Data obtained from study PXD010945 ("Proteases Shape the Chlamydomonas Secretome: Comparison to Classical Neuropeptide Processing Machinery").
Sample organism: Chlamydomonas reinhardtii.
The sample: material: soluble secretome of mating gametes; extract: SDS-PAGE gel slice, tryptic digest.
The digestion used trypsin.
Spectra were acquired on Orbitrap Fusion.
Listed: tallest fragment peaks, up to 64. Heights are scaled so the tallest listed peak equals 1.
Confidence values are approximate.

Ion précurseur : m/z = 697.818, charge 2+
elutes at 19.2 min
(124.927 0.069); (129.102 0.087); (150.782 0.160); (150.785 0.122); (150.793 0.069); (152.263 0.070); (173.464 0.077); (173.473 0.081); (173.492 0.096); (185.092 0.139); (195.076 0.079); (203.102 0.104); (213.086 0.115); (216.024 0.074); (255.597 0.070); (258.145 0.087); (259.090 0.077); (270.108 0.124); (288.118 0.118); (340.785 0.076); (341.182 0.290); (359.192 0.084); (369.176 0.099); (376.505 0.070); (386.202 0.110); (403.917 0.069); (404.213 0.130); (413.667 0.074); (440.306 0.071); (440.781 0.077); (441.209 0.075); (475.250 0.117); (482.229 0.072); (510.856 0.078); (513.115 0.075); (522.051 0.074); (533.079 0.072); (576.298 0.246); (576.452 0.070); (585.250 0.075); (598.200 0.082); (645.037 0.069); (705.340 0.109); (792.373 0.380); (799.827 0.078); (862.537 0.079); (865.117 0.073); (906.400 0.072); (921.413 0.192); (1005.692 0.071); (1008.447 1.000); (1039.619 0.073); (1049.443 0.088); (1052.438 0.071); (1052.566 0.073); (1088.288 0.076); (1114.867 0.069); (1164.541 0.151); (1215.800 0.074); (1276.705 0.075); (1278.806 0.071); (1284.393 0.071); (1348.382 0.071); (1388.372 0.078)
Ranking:
* ETGVSESETAQEK (99%)
Modifications: none
Formula: C55H91N15O27
Monoisotopic mass: 1393.6209 Da
Share of listed intensity explained: 45%
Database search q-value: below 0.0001
Residues the ladder does not order: E1-T2, Q11-K13
Fragment annotation:
(124.927 0.069) (?); (129.102 0.087) (y1-H2O); (150.782 0.160) (?); (150.785 0.122) (?); (150.793 0.069) (?); (152.263 0.070) (?); (173.464 0.077) (?); (173.473 0.081) (?); (173.492 0.096) (?); (185.092 0.139) (?); (195.076 0.079) (?); (203.102 0.104) (a2); (213.086 0.115) (b2-H2O); (216.024 0.074) (?); (255.597 0.070) (?); (258.145 0.087) (y2-H2O); (259.090 0.077) (?); (270.108 0.124) (b3-H2O); (288.118 0.118) (b3); (340.785 0.076) (?); (341.182 0.290) (?); (359.192 0.084) (?); (369.176 0.099) (b4-H2O); (376.505 0.070) (?); (386.202 0.110) (y3-H2O); (403.917 0.069) (?); (404.213 0.130) (y3); (413.667 0.074) (?); (440.306 0.071) (?); (440.781 0.077) (?); (441.209 0.075) (?); (475.250 0.117) (y4); (482.229 0.072) (?); (510.856 0.078) (?); (513.115 0.075) (?); (522.051 0.074) (?); (533.079 0.072) (?); (576.298 0.246) (y5); (576.452 0.070) (?); (585.250 0.075) (b6-H2O); (598.200 0.082) (?); (645.037 0.069) (?); (705.340 0.109) (y6); (792.373 0.380) (y7); (799.827 0.078) (?); (862.537 0.079) (?); (865.117 0.073) (?); (906.400 0.072) (?); (921.413 0.192) (y8); (1005.692 0.071) (?); (1008.447 1.000) (y9); (1039.619 0.073) (?); (1049.443 0.088) (?); (1052.438 0.071) (?); (1052.566 0.073) (?); (1088.288 0.076) (?); (1114.867 0.069) (?); (1164.541 0.151) (y11); (1215.800 0.074) (?); (1276.705 0.075) (?); (1278.806 0.071) (?); (1284.393 0.071) (?); (1348.382 0.071) (?); (1388.372 0.078) (?)